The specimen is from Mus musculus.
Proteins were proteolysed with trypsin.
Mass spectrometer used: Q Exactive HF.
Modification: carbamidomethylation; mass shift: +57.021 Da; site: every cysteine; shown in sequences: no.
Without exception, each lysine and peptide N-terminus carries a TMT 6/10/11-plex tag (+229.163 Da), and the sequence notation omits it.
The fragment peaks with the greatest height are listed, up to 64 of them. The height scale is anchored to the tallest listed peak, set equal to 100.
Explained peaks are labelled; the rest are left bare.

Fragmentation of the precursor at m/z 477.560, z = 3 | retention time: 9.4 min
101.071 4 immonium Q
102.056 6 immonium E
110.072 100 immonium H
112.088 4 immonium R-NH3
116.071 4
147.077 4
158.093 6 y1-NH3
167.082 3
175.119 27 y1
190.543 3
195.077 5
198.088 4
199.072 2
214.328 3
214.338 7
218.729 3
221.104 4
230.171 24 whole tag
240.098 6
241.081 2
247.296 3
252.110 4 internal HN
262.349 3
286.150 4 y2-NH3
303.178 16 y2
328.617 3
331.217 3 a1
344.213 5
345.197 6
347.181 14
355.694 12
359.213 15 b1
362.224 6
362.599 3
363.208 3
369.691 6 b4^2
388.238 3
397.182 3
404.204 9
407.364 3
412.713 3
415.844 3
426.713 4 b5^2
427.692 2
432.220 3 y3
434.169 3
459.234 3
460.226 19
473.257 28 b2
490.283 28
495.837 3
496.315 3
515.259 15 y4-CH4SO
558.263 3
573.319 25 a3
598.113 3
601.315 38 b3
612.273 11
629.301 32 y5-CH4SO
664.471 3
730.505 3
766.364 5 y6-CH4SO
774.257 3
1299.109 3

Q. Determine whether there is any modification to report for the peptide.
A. Yes. Mods: oxidation on M6.

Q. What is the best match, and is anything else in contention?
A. ENQHNM[Oxidation]EQR (0.99)

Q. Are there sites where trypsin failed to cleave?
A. Missed sites: 0.

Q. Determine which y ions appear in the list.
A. y1, y2 and y3.

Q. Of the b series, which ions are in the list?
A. b1, b2, b3, b4 and b5.

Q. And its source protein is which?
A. Caveolae-associated protein 2 (Cavin2, Q63918), residues 74 to 82.